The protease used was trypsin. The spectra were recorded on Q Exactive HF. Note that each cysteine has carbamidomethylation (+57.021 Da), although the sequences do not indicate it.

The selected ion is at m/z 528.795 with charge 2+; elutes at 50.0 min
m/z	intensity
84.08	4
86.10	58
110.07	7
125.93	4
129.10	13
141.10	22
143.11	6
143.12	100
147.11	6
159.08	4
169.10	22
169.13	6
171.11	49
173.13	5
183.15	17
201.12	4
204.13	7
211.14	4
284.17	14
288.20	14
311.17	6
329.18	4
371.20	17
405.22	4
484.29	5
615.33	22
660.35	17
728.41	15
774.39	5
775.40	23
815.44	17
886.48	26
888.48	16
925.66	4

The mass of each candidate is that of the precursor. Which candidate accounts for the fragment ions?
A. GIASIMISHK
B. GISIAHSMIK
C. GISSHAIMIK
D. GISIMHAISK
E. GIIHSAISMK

It is A, GIASIMISHK. For the b and y ions, the match counts are 10 for A, 4 for B, 3 for C, 3 for D and 3 for E.

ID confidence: high, 90%
Ions assigned:
- y1, 147.11
- y2, 284.17
- y3, 371.20
- y4, 484.29
- y5, 615.33
- y6, 728.41
- y7, 815.44
- y8, 886.48
- b2, 171.11
- b4, 329.18
- y1-H2O, 129.10
- b4-H2O, 311.17
- a2, 143.12
- AS internal, 159.08
- SI-CO internal, 173.13
- SI internal, 201.12
- imm. K-NH3, 84.08
- imm. L/I, 86.10
- imm. H, 110.07